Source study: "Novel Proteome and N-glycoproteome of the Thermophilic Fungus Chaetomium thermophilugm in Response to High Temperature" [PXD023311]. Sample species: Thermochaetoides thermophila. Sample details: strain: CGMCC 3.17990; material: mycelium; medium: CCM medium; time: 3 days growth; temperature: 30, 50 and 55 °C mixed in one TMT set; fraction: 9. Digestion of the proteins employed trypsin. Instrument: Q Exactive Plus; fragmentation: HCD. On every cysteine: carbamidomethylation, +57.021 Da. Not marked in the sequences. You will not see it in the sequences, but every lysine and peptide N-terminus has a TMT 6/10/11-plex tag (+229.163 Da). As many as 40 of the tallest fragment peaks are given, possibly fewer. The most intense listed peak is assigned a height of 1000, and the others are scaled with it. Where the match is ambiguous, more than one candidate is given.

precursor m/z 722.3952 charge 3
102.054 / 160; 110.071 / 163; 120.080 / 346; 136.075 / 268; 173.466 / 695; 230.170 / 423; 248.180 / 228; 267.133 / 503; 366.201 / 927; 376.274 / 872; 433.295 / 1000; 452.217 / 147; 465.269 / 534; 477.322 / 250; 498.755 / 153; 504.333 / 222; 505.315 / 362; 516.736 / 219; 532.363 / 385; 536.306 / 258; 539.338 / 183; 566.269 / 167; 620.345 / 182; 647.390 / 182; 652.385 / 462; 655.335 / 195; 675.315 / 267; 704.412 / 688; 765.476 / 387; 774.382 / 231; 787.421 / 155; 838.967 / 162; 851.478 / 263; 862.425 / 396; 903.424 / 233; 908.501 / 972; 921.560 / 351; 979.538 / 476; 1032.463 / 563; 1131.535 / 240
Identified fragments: 376.274 is y1+ | 505.315 is y2+ | 652.385 is y3+ | 765.476 is y4+ | 921.560 is y6+ | 675.315 is b5+ | 774.382 is b6+ | 903.424 is b7+ | 1032.463 is b8+ | 1131.535 is b9+ | 102.054 is immonium E | 120.080 is immonium F | 230.170 is tag ion
Call: GESGDVEEVLGVIFEK
Confidence: high
Elemental formula: C91[13C]8H159N19[15N]2O32
Calculated monoisotopic mass: 2164.1669 Da
Mass error: -1.4 ppm
Share of listed intensity explained: 33%
Bond coverage: 10 of 15
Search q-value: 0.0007
Protein: Mitochondrial GTPase mss1-like protein (CTHT_0061680, G0SFD7)
Protein positions: 470-485
Organism: Chaetomium thermophilum